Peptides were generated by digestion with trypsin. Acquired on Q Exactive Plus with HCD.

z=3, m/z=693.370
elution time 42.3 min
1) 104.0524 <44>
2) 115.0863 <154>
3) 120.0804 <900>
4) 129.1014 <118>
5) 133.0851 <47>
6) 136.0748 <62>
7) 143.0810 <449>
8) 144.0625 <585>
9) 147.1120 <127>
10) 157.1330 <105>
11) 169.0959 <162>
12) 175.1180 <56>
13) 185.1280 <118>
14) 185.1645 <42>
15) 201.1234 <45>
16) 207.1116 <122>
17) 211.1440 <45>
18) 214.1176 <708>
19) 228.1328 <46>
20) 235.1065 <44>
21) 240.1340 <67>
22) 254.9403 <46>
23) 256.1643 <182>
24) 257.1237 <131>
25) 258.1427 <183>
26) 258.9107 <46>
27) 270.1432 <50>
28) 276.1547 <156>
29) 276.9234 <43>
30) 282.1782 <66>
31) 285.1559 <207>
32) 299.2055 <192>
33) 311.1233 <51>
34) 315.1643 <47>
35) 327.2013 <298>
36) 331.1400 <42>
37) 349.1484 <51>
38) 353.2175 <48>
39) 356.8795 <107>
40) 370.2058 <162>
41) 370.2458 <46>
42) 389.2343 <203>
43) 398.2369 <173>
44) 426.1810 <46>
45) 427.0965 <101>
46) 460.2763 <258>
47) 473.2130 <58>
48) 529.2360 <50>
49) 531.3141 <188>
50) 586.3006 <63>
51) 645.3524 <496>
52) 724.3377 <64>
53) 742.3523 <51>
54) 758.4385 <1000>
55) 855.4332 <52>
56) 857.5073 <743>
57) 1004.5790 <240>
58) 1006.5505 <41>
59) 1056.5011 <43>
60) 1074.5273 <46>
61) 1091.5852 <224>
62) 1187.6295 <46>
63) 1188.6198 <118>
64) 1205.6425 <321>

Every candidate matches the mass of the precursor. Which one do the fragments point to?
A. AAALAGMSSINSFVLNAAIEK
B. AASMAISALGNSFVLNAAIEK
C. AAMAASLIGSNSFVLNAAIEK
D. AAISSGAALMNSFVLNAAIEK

It's A: AAALAGMSSINSFVLNAAIEK.

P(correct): 0.99
Peak labels: 104.0524 imm. M, 115.0863 a2, 120.0804 imm. F, 129.1014 y1-H2O, 143.0810 b2, 147.1120 y1, 157.1330 AL-CO internal, 185.1280 AL internal, 201.1234 SI internal, 207.1116 SF-CO internal, 214.1176 b3, 228.1328 IN internal, 235.1065 SF internal, 256.1643 AAL internal, 257.1237 NAA internal, 258.1427 y2-H2O, 276.1547 y2, 299.2055 a4, 315.1643 SIN internal, 327.2013 b4, 331.1400 NSF-H2O internal, 349.1484 NSF internal, 370.2058 LNAA internal, 370.2458 a5, 389.2343 y3, 398.2369 b5, 460.2763 y4, 531.3141 y5, 586.3006 b7, 645.3524 y6, 742.3523 b9-H2O, 758.4385 y7, 855.4332 b10-H2O, 857.5073 y8, 1004.5790 y9, 1056.5011 b12-H2O, 1074.5273 b12, 1187.6295 y11-H2O, 1188.6198 y11-NH3, 1205.6425 y11